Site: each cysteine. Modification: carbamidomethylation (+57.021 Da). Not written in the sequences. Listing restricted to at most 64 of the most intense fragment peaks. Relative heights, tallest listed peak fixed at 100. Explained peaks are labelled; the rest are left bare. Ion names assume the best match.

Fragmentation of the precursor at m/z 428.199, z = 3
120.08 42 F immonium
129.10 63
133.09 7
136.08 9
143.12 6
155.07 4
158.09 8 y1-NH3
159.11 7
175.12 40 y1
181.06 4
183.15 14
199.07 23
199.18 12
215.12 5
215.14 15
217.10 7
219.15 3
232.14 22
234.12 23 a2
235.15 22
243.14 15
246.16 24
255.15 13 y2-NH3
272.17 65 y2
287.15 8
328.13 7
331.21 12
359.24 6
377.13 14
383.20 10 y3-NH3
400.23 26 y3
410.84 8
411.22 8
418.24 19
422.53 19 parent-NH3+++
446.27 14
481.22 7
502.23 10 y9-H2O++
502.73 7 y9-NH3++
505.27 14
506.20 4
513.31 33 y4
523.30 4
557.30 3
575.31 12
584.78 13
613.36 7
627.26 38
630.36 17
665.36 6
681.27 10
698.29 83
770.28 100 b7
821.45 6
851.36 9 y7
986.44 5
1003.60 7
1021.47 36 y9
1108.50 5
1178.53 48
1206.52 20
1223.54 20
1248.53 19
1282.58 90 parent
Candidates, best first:
1. NFGIGQDIQPR + a calcium ion in place of two protons (+37.947 Da) (site open) (prob. 90%)
Protein: 60S ribosomal protein L8 (BJF96_g85, A0A2J8CGX8); Taxon: Verticillium dahliae

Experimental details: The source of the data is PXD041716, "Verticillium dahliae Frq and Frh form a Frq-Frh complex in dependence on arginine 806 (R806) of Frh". The specimen is from Verticillium dahliae JR2. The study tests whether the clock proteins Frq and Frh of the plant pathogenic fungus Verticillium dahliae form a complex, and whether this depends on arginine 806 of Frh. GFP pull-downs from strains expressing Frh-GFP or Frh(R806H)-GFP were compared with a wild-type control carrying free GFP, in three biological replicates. Conditions of this sample: strain: JR2; material: mycelium; medium: simulated xylem medium; time: 2 days; extract: GFP pull-down eluate. Protein digestion was performed with trypsin. The peptides were measured on Q Exactive HF. Charge deconvolution was applied to those fragments whose charge was readable.